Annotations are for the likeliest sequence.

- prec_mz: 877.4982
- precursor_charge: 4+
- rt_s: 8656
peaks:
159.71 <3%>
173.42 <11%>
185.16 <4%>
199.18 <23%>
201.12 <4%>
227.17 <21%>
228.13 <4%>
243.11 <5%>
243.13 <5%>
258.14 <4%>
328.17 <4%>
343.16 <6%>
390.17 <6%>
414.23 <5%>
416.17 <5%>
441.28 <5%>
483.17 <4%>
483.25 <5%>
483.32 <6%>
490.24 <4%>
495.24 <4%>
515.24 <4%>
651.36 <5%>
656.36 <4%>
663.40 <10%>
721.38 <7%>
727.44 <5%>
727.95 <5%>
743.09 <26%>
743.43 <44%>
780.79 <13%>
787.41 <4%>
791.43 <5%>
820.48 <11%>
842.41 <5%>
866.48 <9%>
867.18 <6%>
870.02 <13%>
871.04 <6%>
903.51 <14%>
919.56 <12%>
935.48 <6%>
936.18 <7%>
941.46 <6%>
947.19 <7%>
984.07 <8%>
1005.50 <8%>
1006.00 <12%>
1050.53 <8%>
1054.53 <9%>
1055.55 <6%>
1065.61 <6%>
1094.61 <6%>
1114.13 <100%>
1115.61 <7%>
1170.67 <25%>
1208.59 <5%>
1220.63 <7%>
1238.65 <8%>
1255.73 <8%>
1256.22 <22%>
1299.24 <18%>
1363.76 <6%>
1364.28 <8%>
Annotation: 663.40 = y11++, 727.44 = y12++, 820.48 = y13++, 870.02 = y14++, 919.56 = y15++, 984.07 = y16++, 1065.61 = y17++, 1114.13 = y18++, 743.09 = y18+++, 1170.67 = y19++, 780.79 = y19+++, 1255.73 = y21++, 1299.24 = y22++, 866.48 = y22+++, 947.19 = y24+++, 227.17 = b2, 441.28 = b4, 1054.53 = b10, 651.36 = b6-NH3, 199.18 = a2, 228.13 = internal-NL, 243.11 = internal-NQ, 243.13 = internal-EL, 258.14 = internal-SGI, 343.16 = internal-DNL, 390.17 = internal-PYE, 743.43 = y18+++ M+1, 1256.22 = y21++ M+1
Assignment: IIVDNLNQSGILPYEVVWKPTLITNELIRR (99%)
Molecular formula: C161H264N42O45; Precursor mass error: -0.7 ppm; Backbone bonds with an ion: 15 of 29; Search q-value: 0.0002; Source protein: L-arabinose isomerase (araA, A0ABV1DHE7); Residues: 33-62; Organism: Enterocloster hominis; Measured neutral mass: 3505.964 Da

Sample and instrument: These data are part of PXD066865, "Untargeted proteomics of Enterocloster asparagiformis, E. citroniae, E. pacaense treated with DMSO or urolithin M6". Anaerobic cultures treated 4 h with 50 µM urolithin M6 or DMSO; cells pelleted, PBS-washed, sonicated in Tris/NaCl lysis buffer with protease inhibitors; soluble proteins analysed by untargeted LC-MS/MS on an Orbitrap Fusion. Experimental condition: material: cell lysate; treatment: vehicle (DMSO); time: 4 h. Peptides were produced with trypsin as the protease. What were the spectra measured on? Orbitrap Fusion.